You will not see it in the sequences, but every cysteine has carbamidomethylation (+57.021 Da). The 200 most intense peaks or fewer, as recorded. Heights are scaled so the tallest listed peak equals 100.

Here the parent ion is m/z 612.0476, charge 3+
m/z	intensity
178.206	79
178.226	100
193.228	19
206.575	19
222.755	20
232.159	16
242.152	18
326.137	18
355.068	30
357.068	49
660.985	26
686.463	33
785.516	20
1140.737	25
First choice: IQNPQILK(gg)VIATLLR (confidence 0.90)
Bonds covered: 4 of 14
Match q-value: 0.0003
Organism: Homo sapiens
Ion assignments:
b2 242.15
y6 686.46
y7 785.52
y9 1140.74

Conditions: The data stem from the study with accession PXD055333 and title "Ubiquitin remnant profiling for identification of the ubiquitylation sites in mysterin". Derived from Homo sapiens. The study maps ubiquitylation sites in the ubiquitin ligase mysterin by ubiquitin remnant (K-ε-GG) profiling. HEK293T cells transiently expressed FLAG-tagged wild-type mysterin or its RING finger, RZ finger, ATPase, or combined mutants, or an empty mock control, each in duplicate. Conditions of this sample: strain: HEK293T; material: cells; genotype: mysterin RING finger and ATPase mutant (H4014N/K2426A/K2775A) overexpression; extract: K-ε-GG ubiquitin remnant peptide enrichment. Proteolytic enzyme: trypsin. Run on Orbitrap Fusion Lumos, fragmented with HCD.